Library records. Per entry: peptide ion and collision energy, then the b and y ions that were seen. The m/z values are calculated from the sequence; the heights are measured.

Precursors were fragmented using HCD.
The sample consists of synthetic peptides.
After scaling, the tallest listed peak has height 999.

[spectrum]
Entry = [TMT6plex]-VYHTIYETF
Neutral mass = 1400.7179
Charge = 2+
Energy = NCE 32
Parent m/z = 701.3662
|mz|int|Annotation|
|:---|:---|:---|
|166.086|150|y1|
|267.134|260|y2|
|329.239|110|b1|
|365.708|999|b4++|
|422.250|340|b5++|
|492.302|210|b2|
|503.782|240|b6++|
|568.303|320|b7++|
|629.361|350|b3|
|730.409|599|b4|
|843.493|380|b5|
|1006.556|140|b6|
|1135.599|110|b7|

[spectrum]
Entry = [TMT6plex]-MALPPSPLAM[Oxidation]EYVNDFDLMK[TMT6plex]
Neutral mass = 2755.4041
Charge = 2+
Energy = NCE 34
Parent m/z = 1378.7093
|mz|int|Annotation|
|:---|:---|:---|
|361.211|110|b1|
|376.276|100|y1|
|432.248|509|b2|
|507.316|30|y2|
|545.332|999|b3|
|620.400|100|y3|
|642.385|50|b4|
|735.427|20|y4|
|826.469|60|b6|
|882.496|70|y5|
|965.978|10|y14++|
|997.523|20|y6|
|1036.606|20|b8|
|1058.021|10|y16++|
|1106.547|260|y17++|
|1111.566|40|y7|
|1210.634|20|y8|
|1373.697|30|y9|
|1502.740|10|y10|

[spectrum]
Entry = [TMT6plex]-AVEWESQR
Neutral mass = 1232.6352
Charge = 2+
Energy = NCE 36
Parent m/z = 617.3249
|mz|int|Annotation|
|:---|:---|:---|
|175.119|779|y1|
|301.207|330|b1|
|303.178|50|y2|
|390.210|470|y3|
|400.276|230|b2|
|519.252|30|y4|
|529.318|999|b3|
|705.331|400|y5|
|715.398|450|b4|
|834.374|180|y6|
|844.440|529|b5|
|931.472|210|b6|
|933.442|310|y7|
|1059.531|200|b7|

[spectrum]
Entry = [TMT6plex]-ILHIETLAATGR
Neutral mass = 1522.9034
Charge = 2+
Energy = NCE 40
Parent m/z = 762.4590
|mz|int|Annotation|
|:---|:---|:---|
|175.119|230|y1|
|232.140|60|y2|
|333.188|60|y3|
|343.254|999|b1|
|404.225|70|y4|
|456.338|460|b2|
|468.789|160|b6++|
|475.262|80|y5|
|525.331|30|b7++|
|534.793|20|y10++|
|560.850|20|b8++|
|588.346|60|y6|
|593.397|360|b3|
|689.394|190|y7|
|706.481|50|b4|
|818.437|180|y8|
|835.524|50|b5|
|931.521|160|y9|
|936.572|30|b6|
|1068.580|160|y10|
|1120.693|20|b8|
|1181.664|120|y11|

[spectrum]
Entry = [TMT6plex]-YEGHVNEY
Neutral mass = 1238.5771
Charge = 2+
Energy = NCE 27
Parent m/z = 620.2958
|mz|int|Annotation|
|:---|:---|:---|
|311.124|20|y2|
|358.682|310|b4++|
|393.234|10|b1|
|408.216|150|b5++|
|425.167|90|y3|
|465.238|599|b6++|
|522.276|40|b2|
|524.235|20|y4|
|529.759|999|b7++|
|579.298|80|b3|
|661.294|10|y5|
|716.357|380|b4|
|718.315|10|y6|
|815.425|320|b5|
|929.468|30|b6|

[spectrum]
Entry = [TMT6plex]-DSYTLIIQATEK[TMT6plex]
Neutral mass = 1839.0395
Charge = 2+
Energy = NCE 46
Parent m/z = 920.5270
|mz|int|Annotation|
|:---|:---|:---|
|345.197|649|b1|
|376.276|390|y1|
|432.229|559|b2|
|505.318|150|y2|
|595.292|599|b3|
|606.366|110|y3|
|677.403|120|y4|
|696.340|999|b4|
|805.462|50|y5|
|809.424|579|b5|
|918.546|40|y6|
|922.508|210|b6|
|1035.592|30|b7|

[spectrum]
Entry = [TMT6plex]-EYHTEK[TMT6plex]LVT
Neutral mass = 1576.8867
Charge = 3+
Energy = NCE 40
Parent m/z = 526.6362
|mz|int|Annotation|
|:---|:---|:---|
|110.071|928|immonium H|
|120.066|36|y1|
|219.134|24|y2|
|330.171|666|b3++|
|332.218|12|y3|
|359.213|654|b1|
|380.695|476|b4++|
|445.216|405|b5++|
|522.276|999|b2|
|610.348|36|y8++|
|623.845|143|b6++|
|659.335|202|b3|
|680.387|24|b7++|
|689.476|71|y4|
|760.383|24|b4|
|818.518|71|y5|
|889.425|24|b5|
|919.566|59|y6|

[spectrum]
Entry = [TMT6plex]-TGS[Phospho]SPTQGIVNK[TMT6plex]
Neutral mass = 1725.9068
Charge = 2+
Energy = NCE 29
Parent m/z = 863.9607
|mz|int|Annotation|
|:---|:---|:---|
|331.218|350|b1|
|376.276|829|y1|
|388.239|280|b2|
|490.319|999|y2|
|543.329|40|y8++|
|555.238|130|b3|
|589.387|689|y3|
|642.270|110|b4|
|702.471|150|y4|
|759.493|639|y5|
|887.551|200|y6|
|968.429|120|b7|
|988.599|120|y7|
|1025.450|60|b8|
|1085.652|809|y8|
|1138.534|80|b9|
|1172.684|789|y9|
|1237.603|150|b10|
|1339.682|40|y10|
|1351.646|60|b11|

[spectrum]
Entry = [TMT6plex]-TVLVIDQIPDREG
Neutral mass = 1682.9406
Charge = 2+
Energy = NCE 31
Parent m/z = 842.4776
|mz|int|Annotation|
|:---|:---|:---|
|331.218|290|b1|
|361.183|569|y3|
|430.286|380|b2|
|543.370|460|b3|
|573.263|340|y5|
|642.439|420|b4|
|740.440|280|b11++|
|755.523|210|b5|
|804.962|390|b12++|
|814.405|999|y7|
|870.550|959|b6|
|929.432|150|y8|
|998.608|300|b7|
|1042.516|300|y9|
|1111.692|310|b8|
|1141.585|200|y10|
|1254.669|230|y11|
|1323.772|130|b10|
|1353.737|160|y12|

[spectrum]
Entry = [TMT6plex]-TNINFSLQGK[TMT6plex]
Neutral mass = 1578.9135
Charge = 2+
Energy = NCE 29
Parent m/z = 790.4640
|mz|int|Annotation|
|:---|:---|:---|
|331.218|589|b1|
|376.276|380|y1|
|433.297|999|y2|
|445.261|759|b2|
|558.345|699|b3|
|561.356|699|y3|
|672.388|719|b4|
|674.440|450|y4|
|761.472|849|y5|
|819.456|539|b5|
|906.488|529|b6|
|908.540|529|y6|
|1019.572|350|b7|
|1022.583|969|y7|
|1135.667|270|y8|
|1147.631|500|b8|
|1204.652|140|b9|
|1249.710|450|y9|

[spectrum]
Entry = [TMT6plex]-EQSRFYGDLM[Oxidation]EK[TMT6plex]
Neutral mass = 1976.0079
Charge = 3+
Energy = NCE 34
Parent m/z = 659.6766
|mz|int|Annotation|
|:---|:---|:---|
|359.213|228|b1|
|365.706|105|b4++|
|376.276|158|y1|
|487.271|35|b2|
|505.318|123|y2|
|549.282|18|b7++|
|574.303|18|b3|
|606.796|999|b8++|
|652.354|53|y3|
|663.338|53|b9++|
|765.438|88|y4|
|801.377|18|b11++|
|809.908|18|y11++|
|880.465|123|y5|
|1212.585|18|b8|

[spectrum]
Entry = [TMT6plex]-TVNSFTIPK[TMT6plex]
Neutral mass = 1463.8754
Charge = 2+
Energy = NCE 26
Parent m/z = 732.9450
|mz|int|Annotation|
|:---|:---|:---|
|331.218|140|b1|
|376.276|40|y1|
|430.286|140|b2|
|473.328|999|y2|
|544.329|100|b3|
|586.413|90|y3|
|631.361|100|b4|
|687.460|120|y4|
|778.430|120|b5|
|834.529|70|y5|
|879.477|230|b6|
|921.561|70|y6|
|992.561|430|b7|
|1035.604|100|y7|
|1134.672|80|y8|

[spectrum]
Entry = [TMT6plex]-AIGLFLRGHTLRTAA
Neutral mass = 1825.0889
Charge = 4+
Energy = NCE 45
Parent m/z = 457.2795
|mz|int|Annotation|
|:---|:---|:---|
|161.092|30|y2|
|262.140|10|y3|
|301.207|969|b1|
|385.219|10|y7++|
|413.730|20|y8++|
|414.291|410|b2|
|418.241|110|y4|
|471.313|999|b3|
|491.781|30|y9++|
|500.829|60|b7++|
|529.340|20|b8++|
|531.325|160|y5|
|548.323|80|y10++|
|584.397|170|b4|
|597.869|30|b9++|
|621.857|90|y11++|
|632.373|130|y6|
|678.399|10|y12++|
|706.910|20|y13++|
|731.465|50|b5|
|769.432|30|y7|
|826.453|90|y8|
|844.549|10|b6|